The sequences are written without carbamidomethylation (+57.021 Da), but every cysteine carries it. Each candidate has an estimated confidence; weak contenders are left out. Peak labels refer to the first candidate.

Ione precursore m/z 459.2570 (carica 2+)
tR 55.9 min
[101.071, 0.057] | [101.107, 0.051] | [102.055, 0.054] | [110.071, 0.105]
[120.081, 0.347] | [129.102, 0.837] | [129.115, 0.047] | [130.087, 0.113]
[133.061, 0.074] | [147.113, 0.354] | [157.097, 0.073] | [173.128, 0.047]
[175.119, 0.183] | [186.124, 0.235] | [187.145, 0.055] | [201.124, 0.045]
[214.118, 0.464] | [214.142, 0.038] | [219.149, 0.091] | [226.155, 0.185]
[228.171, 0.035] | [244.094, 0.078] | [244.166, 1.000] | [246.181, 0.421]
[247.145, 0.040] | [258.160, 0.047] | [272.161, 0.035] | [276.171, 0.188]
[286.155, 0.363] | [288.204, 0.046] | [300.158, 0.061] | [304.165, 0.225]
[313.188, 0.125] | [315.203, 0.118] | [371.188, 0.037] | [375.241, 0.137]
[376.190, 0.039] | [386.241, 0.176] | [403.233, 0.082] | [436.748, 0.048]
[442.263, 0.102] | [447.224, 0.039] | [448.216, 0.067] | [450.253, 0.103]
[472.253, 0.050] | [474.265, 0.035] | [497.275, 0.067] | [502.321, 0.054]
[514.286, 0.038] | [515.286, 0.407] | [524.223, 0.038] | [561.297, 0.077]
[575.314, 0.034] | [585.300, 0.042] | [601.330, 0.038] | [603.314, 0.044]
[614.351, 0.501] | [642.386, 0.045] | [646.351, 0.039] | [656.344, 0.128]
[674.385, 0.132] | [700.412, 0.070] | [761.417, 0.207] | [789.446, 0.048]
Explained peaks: imm. K 101.107; imm. E 102.055; imm. F 120.081; a1 129.102; y1-NH3 130.087; y1 147.113; b1 157.097; internal FV-CO 219.149; y2-H2O 226.155; y2 244.166; internal FV 247.145; a2 276.171; b2-H2O 286.155; internal VEA 300.158; b2 304.165; y3 315.203; a3 375.241; y4 386.241; b3 403.233; internal FVEA 447.224; precursor-H2O²⁺ 450.253; y5-H2O 497.275; y5 515.286; b5-H2O 585.300; b5 603.314; y6 614.351; b6-H2O 656.344; y7 761.417
Peptide candidates:
  [+27.9949]-KFVEAAPK	fair
  K[+27.9949]FVEAAPK	speculative
Source protein: Large ribosomal subunit protein bL12m (MNP1, P53163)
Protein positions: 159-166
Species: Saccharomyces cerevisiae
Measured neutral mass: 916.499 Da

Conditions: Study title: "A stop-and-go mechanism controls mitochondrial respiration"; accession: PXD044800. The sample was prepared from Saccharomyces cerevisiae. The study asks how assembly of respiratory complex IV and ATP synthase (complex V) is coordinated in yeast mitochondria, identifying the protein Mra1 as a brake on complex IV assembly. Mitochondria from wild-type and knockout yeast were analysed by complexome profiling (blue-native gel slices) and by differential label-free proteomics of triplicate mitochondrial preparations. The digestion used trypsin. The experiment used Orbitrap Exploris 480 as its mass spectrometer.